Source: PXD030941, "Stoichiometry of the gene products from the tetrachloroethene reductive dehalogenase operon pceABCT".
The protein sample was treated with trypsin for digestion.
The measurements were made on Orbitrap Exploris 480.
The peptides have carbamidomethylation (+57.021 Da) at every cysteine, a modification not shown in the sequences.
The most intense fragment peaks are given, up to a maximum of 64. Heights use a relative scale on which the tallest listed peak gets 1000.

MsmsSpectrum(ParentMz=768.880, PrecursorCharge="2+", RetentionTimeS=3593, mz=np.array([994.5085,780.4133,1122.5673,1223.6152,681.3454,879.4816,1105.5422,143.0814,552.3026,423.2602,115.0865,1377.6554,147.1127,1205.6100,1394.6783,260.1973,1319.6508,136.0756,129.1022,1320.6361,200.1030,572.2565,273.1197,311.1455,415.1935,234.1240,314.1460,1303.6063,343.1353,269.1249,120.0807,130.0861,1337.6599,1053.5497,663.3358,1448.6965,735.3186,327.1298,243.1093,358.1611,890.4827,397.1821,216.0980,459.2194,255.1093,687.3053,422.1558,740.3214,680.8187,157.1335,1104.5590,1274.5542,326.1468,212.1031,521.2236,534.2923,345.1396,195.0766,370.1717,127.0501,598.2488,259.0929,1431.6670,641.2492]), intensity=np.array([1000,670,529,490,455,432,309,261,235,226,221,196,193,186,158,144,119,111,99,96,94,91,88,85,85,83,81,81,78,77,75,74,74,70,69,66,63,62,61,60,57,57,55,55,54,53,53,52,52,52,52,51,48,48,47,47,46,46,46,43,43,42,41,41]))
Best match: AAGNTQDVVEEYLK
Chance of being right: 0.99
Modifications: none
Molecular formula: C66H105N17O25
Monoisotopic mass: 1535.7468 Da
Matched intensity: 85%
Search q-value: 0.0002
Residues whose order the peaks leave open: none
Explained peaks: 115.0865 -> a_2; 129.1022 -> y_1-H2O; 130.0861 -> y_1-NH3; 136.0756 -> imm. Y; 143.0814 -> b_2; 147.1127 -> y_1; 200.1030 -> b_3; 216.0980 -> int(NT); 243.1093 -> int(AGN); 255.1093 -> int(GNT-H2O); 259.0929 -> int(EE); 260.1973 -> y_2; 273.1197 -> int(GNT); 314.1460 -> b_4; 327.1298 -> int(TQD-H2O); 345.1396 -> int(TQD); 358.1611 -> int(VEE); 397.1821 -> b_5-H2O; 415.1935 -> b_5; 422.1558 -> int(EEY); 423.2602 -> y_3; 521.2236 -> int(VEEY); 534.2923 -> y_4-H2O; 552.3026 -> y_4; 641.2492 -> b_7-NH3; 663.3358 -> y_5-H2O; 681.3454 -> y_5; 740.3214 -> b_8-NH3; 780.4133 -> y_6; 879.4816 -> y_7; 994.5085 -> y_8; 1104.5590 -> y_9-H2O; 1105.5422 -> y_9-NH3; 1122.5673 -> y_9; 1205.6100 -> y_10-H2O; 1223.6152 -> y_10; 1319.6508 -> y_11-H2O; 1320.6361 -> y_11-NH3; 1337.6599 -> y_11; 1377.6554 -> y_12-NH3; 1394.6783 -> y_12; 1448.6965 -> y_13-NH3